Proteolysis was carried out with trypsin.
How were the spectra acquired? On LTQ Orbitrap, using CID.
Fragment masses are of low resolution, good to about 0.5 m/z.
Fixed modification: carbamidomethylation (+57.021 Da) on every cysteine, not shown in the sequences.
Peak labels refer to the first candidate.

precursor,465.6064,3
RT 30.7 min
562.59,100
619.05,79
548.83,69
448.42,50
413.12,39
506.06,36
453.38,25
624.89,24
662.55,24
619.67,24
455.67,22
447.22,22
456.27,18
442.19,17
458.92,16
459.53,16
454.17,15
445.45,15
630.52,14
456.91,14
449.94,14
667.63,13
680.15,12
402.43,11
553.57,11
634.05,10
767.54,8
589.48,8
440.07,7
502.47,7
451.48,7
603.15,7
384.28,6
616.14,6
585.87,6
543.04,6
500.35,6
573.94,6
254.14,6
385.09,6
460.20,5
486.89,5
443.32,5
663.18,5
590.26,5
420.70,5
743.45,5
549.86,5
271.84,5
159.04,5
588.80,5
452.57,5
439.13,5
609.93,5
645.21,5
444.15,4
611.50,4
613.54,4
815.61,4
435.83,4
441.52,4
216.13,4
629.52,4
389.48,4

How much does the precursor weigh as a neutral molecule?
Using (m/z − 1.00728) × 3, the mass is 1393.797 Da.

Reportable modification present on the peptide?
Negative.

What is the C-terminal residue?
It is lysine (K).

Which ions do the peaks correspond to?
159.04 b2, 254.14 b3-H2O, 384.28 y6++, 413.12 y10+++, 442.19 y11+++, 447.22 b8++, 448.42 y7++, 500.35 b5, 502.47 y4, 506.06 y8++, 562.59 y9++, 619.05 y10++, 624.89 b11++, 630.52 y5, 662.55 y11++, 767.54 y6

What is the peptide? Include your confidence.
ASILDKHQILEK
Posterior probability: 0.99

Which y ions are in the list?
y4, y5, y6, y7, y8, y9, y10 and y11.